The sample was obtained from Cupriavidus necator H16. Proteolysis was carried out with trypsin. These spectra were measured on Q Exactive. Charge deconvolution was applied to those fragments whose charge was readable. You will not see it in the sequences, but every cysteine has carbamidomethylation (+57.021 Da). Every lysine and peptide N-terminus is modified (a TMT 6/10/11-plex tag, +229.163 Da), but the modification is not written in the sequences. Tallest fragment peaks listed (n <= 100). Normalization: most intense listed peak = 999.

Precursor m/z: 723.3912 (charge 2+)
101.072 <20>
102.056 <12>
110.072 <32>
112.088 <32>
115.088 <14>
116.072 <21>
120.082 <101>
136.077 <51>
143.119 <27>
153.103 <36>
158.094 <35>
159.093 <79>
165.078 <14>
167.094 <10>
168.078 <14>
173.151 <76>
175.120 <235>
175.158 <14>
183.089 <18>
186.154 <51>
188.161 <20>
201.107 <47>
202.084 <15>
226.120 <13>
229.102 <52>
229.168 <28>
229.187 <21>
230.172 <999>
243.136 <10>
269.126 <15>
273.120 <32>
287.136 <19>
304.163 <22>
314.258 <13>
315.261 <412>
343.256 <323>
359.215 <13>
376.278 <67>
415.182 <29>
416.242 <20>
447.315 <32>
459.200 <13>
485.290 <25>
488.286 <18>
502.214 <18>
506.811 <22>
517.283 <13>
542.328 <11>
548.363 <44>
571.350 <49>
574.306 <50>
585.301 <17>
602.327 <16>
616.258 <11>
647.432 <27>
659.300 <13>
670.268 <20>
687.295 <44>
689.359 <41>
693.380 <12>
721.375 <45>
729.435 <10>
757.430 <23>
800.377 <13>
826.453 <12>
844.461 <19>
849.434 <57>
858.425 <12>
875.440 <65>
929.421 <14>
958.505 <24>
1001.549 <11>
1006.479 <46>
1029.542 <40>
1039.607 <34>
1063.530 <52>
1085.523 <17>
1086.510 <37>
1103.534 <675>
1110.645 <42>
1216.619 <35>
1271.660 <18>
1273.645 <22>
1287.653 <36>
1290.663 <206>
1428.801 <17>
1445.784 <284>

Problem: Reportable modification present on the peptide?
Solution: No, there is none to report.

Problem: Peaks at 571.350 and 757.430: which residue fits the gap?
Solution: Gap of 186.080 observed, consistent with residue mass 186.079 for tryptophan (W).

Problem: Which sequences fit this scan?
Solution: IPMWSNAIER (0.99)

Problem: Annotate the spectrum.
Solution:
* 102.056 = immonium E
* 112.088 = immonium R-17
* 158.094 = y1-17
* 159.093 = immonium W
* 175.120 = y1
* 201.107 = PM-28 internal
* 202.084 = SN internal
* 229.102 = PM internal
* 230.172 = whole tag
* 243.136 = IE internal
* 273.120 = SNA internal
* 287.136 = y2-17
* 304.163 = y2
* 315.261 = a1
* 343.256 = b1
* 415.182 = PMW internal
* 459.200 = WSNA internal
* 488.286 = y4
* 502.214 = PMWS internal
* 571.350 = b3
* 585.301 = y5-17
* 602.327 = y5
* 616.258 = PMWSN internal
* 687.295 = PMWSNA internal
* 689.359 = y6
* 729.435 = a4
* 757.430 = b4
* 826.453 = b5-18
* 844.461 = b5
* 875.440 = y7
* 958.505 = b6
* 1001.549 = a7
* 1006.479 = y8
* 1029.542 = b7
* 1085.523 = y9-18
* 1086.510 = y9-17
* 1103.534 = y9
* 1271.660 = b9
* 1445.784 = p